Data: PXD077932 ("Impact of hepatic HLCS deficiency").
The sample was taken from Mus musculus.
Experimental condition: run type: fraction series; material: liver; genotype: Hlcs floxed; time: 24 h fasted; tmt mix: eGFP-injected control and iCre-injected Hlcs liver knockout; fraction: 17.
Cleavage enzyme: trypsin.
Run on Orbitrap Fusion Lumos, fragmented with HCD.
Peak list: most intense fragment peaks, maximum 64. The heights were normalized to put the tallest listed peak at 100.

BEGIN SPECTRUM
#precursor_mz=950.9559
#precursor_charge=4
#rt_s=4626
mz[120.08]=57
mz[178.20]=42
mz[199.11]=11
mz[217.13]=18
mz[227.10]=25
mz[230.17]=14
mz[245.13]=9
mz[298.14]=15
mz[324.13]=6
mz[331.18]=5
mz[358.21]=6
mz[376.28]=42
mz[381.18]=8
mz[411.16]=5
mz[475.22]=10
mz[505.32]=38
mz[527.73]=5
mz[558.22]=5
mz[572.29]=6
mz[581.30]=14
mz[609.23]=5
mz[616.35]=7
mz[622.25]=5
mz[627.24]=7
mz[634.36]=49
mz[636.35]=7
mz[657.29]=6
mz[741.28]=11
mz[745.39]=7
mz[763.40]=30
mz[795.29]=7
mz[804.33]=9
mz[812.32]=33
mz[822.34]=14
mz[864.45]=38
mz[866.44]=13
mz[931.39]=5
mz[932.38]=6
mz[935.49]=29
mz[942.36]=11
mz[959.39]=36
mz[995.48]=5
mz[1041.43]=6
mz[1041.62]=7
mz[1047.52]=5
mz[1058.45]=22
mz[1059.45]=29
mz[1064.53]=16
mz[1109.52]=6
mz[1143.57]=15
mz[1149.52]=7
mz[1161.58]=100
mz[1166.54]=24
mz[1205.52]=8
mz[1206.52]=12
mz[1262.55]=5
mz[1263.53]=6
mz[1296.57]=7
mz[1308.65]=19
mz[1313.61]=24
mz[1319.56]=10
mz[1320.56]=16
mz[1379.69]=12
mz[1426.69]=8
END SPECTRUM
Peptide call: ADHSSENAFVFGGPFLTDESSLLAFPEATEEEK[TMT6plex] [0.99]
Theoretical neutral mass: 3799.7944 Da; Share of listed intensity explained: 74%; Cleavages seen: 20 of 32; Protein: Carboxylesterase 3A (Ces3a, Q63880); Position in protein: 458-490; Organism: Mus musculus; Precursor neutral mass: 3799.794 Da; Residues the ladder does not order: A1-H3, S5-E6, P14-L23
Labelled peaks: 1161.58: y8, 120.08: imm(F), 634.36: y3, 376.28: y1, 505.32: y2, 864.45: y5, 959.39: b9, 812.32: b8, 763.40: y4, 935.49: y6, 227.10: int PE, 1058.45: b10, 1308.65: y9, 217.13: int PF-CO, 1064.53: y7, 1320.56: b13 M+1, 1143.57: y8-H2O, 298.14: int PEA, 581.30: y8 2+, 230.17: intact tag, 1379.69: y10, 199.11: int PE-CO, 741.28: b7, 942.36: b9-NH3, 1319.56: b13, 245.13: int PF, 1205.52: b11, 745.39: y4-H2O, 616.35: y3-H2O, 627.24: b6, 795.29: b8-NH3, 324.13: b3, 572.29: y8-H2O 2+, 1041.43: b10-NH3, 358.21: int PFL, 1262.55: b12, 931.39: a9, 609.23: b6-H2O, 411.16: b4